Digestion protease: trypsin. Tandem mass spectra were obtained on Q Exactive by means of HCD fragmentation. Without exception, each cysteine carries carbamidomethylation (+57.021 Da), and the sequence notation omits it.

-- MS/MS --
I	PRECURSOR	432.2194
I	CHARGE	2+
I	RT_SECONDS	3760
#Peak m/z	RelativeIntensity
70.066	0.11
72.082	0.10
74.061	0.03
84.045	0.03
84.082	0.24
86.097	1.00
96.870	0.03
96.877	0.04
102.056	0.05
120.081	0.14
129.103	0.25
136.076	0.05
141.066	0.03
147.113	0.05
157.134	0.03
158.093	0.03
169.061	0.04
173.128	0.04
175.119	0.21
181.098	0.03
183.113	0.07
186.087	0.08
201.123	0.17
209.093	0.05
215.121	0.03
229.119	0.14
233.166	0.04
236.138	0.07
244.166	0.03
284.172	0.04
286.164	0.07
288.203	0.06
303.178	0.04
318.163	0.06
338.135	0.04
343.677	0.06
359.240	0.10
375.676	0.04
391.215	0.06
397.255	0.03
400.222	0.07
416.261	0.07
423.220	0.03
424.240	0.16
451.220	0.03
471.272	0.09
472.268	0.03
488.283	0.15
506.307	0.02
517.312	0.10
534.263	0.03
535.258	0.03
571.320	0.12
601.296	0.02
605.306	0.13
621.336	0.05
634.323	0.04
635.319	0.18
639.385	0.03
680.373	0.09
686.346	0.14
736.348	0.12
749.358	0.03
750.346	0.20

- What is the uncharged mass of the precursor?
  862.424 Da = 2 × (m/z − 1.00728).

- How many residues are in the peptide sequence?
  Number of residues: 7.

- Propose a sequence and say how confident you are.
  LDM[Oxidation]EAIR, 99%

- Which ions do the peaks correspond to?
  imm E-H2O	84.045
imm L/I	86.097
imm E	102.056
y1-NH3	158.093
y1	175.119
a2	201.123
b2	229.119
y5-CH4SO 2+	286.164
y2	288.203
y5 2+	318.163
y6-CH4SO 2+	343.677
y3	359.240
y6 2+	375.676
precursor-CH4SO 2+	400.222
y4	488.283
y5-CH4SO	571.320
y5	635.319
y6-CH4SO	686.346
y6	750.346

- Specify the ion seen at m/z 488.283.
  For m/z 488.283, the assignment is y4: the last 4 residues (EAIR), charge 1+.

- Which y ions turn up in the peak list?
  y1, y2, y3, y4, y5 and y6.

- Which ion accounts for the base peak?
  The peak at m/z 86.097 is imm L/I: the immonium ion of leucine or isoleucine.

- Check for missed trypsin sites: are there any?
  No missed cleavages.